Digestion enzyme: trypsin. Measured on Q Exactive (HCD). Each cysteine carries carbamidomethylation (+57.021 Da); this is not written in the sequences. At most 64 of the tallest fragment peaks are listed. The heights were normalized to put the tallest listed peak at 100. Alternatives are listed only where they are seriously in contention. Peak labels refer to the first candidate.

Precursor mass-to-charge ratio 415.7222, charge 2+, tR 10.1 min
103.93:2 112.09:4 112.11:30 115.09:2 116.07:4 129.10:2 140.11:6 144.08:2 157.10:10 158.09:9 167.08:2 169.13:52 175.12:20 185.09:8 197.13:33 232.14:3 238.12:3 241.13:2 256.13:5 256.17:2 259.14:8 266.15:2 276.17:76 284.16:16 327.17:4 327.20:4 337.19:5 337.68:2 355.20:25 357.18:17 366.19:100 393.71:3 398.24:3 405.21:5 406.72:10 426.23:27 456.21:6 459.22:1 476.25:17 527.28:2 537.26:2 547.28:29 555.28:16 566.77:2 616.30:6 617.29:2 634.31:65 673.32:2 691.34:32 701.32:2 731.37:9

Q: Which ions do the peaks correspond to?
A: y1 +R 175.12 | y4 +DKE 547.28 | y5 +S 634.31 | y6 +P 731.37 | y6²⁺ 366.19 | b2 +VP 197.13 | b3 +S 284.16 | b5 +DK 527.28 | y1-NH3 158.09 | y5-H2O 616.30 | y6-H2O²⁺ 357.18 | b3-H2O 266.15 | a2 169.13 | a3 256.17 | parent-H2O²⁺ 406.72 | internal PS-CO 157.10 | internal PS-H2O 167.08 | internal PS 185.09 | immonium R-NH3 112.09

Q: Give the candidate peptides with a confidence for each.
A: VPSDKER
Certainty: very likely